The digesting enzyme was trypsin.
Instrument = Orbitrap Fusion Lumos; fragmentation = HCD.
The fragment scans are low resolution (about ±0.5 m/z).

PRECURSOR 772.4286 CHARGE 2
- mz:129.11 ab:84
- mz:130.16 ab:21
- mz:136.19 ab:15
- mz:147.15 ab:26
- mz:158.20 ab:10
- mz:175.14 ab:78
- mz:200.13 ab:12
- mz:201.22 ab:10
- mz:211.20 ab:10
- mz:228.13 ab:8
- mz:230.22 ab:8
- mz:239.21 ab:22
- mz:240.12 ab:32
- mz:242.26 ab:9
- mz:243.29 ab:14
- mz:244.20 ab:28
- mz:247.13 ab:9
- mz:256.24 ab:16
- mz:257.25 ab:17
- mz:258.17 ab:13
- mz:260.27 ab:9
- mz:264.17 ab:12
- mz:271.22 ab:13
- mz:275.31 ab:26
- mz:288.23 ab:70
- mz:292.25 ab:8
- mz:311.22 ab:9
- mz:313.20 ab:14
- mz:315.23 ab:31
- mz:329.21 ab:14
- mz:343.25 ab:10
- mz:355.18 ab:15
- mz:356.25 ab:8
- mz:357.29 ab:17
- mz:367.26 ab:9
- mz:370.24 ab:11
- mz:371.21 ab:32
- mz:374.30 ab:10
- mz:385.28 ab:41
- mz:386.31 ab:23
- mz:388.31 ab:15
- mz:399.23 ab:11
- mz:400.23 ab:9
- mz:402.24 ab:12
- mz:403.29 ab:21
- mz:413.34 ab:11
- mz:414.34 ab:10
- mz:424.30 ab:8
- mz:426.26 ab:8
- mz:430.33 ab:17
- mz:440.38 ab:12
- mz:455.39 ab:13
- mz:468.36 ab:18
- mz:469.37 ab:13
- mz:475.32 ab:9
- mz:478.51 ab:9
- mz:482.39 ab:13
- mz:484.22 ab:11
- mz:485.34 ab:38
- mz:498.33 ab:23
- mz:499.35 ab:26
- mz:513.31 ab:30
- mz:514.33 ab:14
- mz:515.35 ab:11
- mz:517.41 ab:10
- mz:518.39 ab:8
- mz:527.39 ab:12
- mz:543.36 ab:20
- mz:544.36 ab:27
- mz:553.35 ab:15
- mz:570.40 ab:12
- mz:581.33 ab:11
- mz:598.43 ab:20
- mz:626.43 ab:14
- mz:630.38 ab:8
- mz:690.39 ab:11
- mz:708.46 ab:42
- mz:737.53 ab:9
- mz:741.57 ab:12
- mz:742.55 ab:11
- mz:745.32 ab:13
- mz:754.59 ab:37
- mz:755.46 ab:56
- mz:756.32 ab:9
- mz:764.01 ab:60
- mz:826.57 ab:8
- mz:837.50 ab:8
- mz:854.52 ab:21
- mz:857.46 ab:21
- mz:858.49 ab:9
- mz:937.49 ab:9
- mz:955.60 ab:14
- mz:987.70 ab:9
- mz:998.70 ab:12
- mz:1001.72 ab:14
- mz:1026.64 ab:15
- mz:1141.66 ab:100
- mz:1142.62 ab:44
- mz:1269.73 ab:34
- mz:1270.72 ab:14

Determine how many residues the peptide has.
Peptide length = 14 residues.

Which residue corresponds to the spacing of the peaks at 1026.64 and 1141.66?
The observed gap, 115.02, agrees with the residue mass of aspartate (D), 115.03.

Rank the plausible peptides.
1) SGERLPTLTADQKK: high, 99%

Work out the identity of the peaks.
| m/z | ion |
|---|---|
| 129.11 | y1-H2O |
| 147.15 | y1 |
| 256.24 | b3-H2O |
| 257.25 | y2-H2O |
| 275.31 | y2 |
| 371.21 | b7^2 |
| 385.28 | y3-H2O |
| 402.24 | a4 |
| 403.29 | y3 |
| 430.33 | b4 |
| 518.39 | y4 |
| 543.36 | b5 |
| 690.39 | y6 |
| 837.50 | b8-NH3 |
| 854.52 | b8 |
| 955.60 | b9 |
| 1001.72 | y9 |
| 1026.64 | b10 |
| 1141.66 | b11 |
| 1142.62 | b11 M+1 |
| 1269.73 | b12 |

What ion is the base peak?
The ion at m/z 1141.66 is b11, corresponding to the first 11 residues (SGERLPTLTAD), charge 1+.

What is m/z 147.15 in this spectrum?
The peak at m/z 147.15 comes from y1, that is, the last residue (K), charge 1+.